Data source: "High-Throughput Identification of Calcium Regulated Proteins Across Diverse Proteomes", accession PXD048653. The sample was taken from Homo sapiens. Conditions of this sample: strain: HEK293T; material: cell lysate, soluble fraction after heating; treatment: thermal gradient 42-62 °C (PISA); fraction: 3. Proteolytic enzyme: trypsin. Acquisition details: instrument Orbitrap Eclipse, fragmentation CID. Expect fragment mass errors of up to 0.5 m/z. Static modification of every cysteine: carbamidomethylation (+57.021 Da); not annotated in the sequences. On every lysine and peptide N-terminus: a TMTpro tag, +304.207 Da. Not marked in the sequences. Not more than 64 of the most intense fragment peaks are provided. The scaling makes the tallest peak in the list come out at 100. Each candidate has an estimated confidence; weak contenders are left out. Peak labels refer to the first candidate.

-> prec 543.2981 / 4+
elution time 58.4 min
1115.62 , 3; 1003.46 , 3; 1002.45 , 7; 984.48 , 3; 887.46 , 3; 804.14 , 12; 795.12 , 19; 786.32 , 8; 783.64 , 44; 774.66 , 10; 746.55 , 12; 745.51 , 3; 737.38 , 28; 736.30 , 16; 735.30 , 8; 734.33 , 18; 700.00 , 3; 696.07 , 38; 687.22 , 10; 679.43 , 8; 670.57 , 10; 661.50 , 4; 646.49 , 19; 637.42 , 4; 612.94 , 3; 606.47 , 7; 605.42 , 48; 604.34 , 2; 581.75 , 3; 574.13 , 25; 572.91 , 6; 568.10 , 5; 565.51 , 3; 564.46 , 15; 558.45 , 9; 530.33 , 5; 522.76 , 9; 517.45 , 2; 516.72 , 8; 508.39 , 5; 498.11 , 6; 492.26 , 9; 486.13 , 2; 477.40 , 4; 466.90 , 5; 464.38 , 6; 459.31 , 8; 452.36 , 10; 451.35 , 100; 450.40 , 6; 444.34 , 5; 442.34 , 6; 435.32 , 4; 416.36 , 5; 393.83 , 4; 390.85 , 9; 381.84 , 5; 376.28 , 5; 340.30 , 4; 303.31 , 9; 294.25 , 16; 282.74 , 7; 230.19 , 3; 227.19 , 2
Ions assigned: 451.35 = y(1), 605.42 = b(3), 783.64 = y(11) 2+, 696.07 = b(10) 2+, 737.38 = b(11)-H2O 2+, 795.12 = b(12)-H2O 2+, 646.49 = b(9) 2+, 564.46 = y(2), 746.55 = b(11) 2+, 804.14 = b(12) 2+, 687.22 = b(10)-H2O 2+, 774.66 = y(11)-H2O 2+, 670.57 = y(9) 2+, 452.36 = y(1) 13C, 390.85 = y(4) 2+, 303.31 = b(3) 2+, 459.31 = b(2)-H2O, 679.43 = y(3), 606.47 = b(3) 13C, 376.28 = b(1), 477.40 = b(2), 340.30 = y(3) 2+, 565.51 = y(2) 13C, 517.45 = b(7) 2+
First choice: ATQPETTEEVTDLK
Match probability: 99%
Chemical formula: C81[13C]14H158N18[15N]4O34; Calculated monoisotopic mass: 2169.1662 Da; Precursor error: -1.3 ppm; Backbone bonds with an ion: 10 of 13; From protein: Shootin-1 (SHTN1, A0MZ66); Position in protein: 393-406; Stretches of unproven order: P4-E5